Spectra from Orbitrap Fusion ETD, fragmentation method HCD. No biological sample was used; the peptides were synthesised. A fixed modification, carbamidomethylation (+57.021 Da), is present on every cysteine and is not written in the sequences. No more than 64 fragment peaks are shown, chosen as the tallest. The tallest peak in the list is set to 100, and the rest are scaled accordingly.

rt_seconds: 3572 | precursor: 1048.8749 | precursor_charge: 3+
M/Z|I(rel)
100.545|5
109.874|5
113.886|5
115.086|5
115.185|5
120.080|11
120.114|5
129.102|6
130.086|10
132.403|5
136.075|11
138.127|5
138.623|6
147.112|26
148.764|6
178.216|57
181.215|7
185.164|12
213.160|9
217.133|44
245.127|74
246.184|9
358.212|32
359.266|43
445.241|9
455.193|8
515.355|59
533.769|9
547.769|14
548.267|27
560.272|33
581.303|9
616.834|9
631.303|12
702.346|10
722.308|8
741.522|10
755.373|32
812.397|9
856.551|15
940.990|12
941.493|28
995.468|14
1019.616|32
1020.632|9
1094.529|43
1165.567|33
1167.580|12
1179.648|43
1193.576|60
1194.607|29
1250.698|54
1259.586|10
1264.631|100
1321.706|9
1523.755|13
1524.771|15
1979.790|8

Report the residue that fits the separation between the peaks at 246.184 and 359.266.
Delta = 113.082; match: leucine or isoleucine (L/I) (residue mass 113.084).

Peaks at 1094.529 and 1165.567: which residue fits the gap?
The gap comes to 71.038. The residue that fits is alanine (A), residue mass 71.037.

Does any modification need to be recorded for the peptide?
Nope.

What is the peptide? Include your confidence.
IEEHFGPNAVAVPFLSDAACYDLLGVLVK
P(correct): 99%

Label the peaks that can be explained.
120.08 → Imm-F
129.10 → y1-H2O
130.09 → y1-NH3
136.08 → Imm-Y
147.11 → y1
185.16 → internal-VL-CO
213.16 → internal-VL
217.13 → internal-PF-CO
245.13 → internal-PF
246.18 → y2
358.21 → internal-PFL
359.27 → y3
445.24 → internal-PFLS
515.36 → y5
547.77 → b10 2+
560.27 → internal-PFLSD
616.83 → y11-H2O 2+
631.30 → internal-PFLSDA
741.52 → y7
856.55 → y8
940.99 → y17 2+
995.47 → b9
1019.62 → y9
1020.63 → y9 13C
1094.53 → b10
1165.57 → b11
1179.65 → y10
1250.70 → y11
1264.63 → b12
1321.71 → y12
1523.76 → y14
1524.77 → y14 13C

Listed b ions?
b9, b10, b11 and b12.

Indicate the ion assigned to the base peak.
mz=1264.631; ion=b12; description=the first 12 residues (IEEHFGPNAVAV), charge 1+